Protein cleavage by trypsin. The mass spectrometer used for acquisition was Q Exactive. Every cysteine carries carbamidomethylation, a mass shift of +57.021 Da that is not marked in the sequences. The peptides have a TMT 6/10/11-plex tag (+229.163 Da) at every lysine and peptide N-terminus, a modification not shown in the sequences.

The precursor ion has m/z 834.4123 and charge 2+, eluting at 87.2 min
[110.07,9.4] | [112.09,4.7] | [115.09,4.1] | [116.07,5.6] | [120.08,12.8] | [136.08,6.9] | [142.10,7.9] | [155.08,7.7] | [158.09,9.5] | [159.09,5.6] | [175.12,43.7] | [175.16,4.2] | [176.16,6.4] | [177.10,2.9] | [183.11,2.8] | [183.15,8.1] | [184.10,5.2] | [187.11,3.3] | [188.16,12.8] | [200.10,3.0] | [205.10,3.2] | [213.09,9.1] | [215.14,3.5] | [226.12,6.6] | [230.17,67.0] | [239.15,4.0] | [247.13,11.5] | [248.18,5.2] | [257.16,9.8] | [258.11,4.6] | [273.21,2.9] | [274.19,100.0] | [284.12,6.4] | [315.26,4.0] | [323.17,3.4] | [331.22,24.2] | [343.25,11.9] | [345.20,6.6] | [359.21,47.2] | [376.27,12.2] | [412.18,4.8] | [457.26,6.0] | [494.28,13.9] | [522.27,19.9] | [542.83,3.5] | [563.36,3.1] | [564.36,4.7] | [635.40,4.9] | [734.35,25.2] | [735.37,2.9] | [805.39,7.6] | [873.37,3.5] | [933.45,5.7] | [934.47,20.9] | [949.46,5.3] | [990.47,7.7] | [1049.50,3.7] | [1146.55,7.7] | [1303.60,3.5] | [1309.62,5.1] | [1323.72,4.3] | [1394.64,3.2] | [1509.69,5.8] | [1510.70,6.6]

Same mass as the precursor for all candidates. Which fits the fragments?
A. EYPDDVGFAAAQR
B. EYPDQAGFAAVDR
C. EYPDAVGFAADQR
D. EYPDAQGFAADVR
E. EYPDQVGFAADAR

D - EYPDAQGFAADVR. Ion matches (b and y): 8 for A, 11 for B, 9 for C, 14 for D and 8 for E.

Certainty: 99%
Ions assigned: R-NH3 immonium 112.09 | F immonium 120.08 | Y immonium 136.08 | y1-NH3+ 158.09 | y1+ 175.12 | internal-GF-CO 177.10 | internal-AQ 200.10 | internal-GF 205.10 | internal-PD 213.09 | cleaved tag 230.17 | y2-NH3+ 257.16 | internal-AAD 258.11 | y2+ 274.19 | internal-PDA 284.12 | a1+ 331.22 | b1+ 359.21 | internal-PDAQ 412.18 | a2+ 494.28 | b2+ 522.27 | b4+ 734.35 | y7+ 735.37 | b5+ 805.39 | b6+ 933.45 | y9+ 934.47 | b7+ 990.47 | y10+ 1049.50 | y11+ 1146.55 | y12+ 1309.62 | b11+ 1394.64